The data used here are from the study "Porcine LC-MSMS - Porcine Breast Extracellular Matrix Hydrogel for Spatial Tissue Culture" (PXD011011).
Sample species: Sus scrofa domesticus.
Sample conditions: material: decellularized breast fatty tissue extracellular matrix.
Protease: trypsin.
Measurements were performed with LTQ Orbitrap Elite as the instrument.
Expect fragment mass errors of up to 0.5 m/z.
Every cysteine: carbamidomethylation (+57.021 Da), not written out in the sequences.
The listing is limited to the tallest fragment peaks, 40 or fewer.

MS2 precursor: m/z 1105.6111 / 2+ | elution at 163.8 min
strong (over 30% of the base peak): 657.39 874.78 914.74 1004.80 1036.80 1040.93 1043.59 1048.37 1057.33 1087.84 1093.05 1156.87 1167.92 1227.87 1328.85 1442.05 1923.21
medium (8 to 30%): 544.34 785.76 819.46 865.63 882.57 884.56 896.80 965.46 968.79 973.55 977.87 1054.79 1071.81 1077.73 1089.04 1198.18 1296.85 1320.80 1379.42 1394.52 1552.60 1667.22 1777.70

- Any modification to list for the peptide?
  No, none to report.

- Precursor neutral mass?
  That works out to 2209.208 Da: (m/z − 1.00728) × 2.

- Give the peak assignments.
  544.34 y4, 914.74 y7 +EQL, 1043.59 y8 +E, 1156.87 y9 +L, 1227.87 y10 +A, 1328.85 y11 +T, 1442.05 y12 +I, 882.57 b8, 1054.79 b10 +TA, 1167.92 b11 +L, 1296.85 b12 +E, 1667.22 b15 +EQL, 1923.21 b17 +QQ, 896.80 y7-H2O, 865.63 b8-NH3, 1036.80 b10-H2O, 785.76 y6 or y13 2+

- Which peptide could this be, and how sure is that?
  LAQIQSQITALEEQLQQIR (confidence 0.99)

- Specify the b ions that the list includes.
  b8, b10, b11, b12, b15 and b17.

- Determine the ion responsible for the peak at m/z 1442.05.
  m/z 1442.05 corresponds to y12, i.e. the last 12 residues (ITALEEQLQQIR), charge 1+.

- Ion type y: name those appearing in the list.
  y4, y7, y8, y9, y10, y11 and y12.